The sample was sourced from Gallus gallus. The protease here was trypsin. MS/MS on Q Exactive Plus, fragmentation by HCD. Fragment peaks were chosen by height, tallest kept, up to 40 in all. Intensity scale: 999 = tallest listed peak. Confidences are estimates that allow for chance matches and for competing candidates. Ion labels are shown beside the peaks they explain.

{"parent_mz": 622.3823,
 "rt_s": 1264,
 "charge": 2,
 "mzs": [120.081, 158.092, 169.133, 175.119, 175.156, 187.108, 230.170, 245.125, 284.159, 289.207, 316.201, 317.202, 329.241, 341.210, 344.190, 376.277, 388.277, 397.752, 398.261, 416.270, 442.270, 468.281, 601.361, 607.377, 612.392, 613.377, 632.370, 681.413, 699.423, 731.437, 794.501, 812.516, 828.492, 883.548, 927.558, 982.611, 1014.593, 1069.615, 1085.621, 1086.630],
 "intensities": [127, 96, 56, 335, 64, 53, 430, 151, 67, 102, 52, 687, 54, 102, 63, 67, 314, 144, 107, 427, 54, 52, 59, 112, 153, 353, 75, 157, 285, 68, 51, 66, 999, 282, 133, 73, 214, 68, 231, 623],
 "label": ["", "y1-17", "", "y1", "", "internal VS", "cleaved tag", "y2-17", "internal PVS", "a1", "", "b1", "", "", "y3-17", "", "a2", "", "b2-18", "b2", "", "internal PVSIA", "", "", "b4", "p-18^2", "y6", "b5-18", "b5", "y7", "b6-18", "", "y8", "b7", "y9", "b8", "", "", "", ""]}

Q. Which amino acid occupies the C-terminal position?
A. That is arginine (R).

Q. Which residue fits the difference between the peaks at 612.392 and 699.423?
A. The two peaks differ by 87.031; this matches serine (S), residue mass 87.032.

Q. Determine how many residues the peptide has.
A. Residues: 10.

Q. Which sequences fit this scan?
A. [+229.1629]-SVPVSIAVSR (99%)

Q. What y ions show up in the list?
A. y1, y6, y7, y8 and y9.

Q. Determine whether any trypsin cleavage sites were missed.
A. Zero missed sites.

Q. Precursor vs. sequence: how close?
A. Using the theoretical m/z of 622.3822, one obtains an error of +0.1 ppm.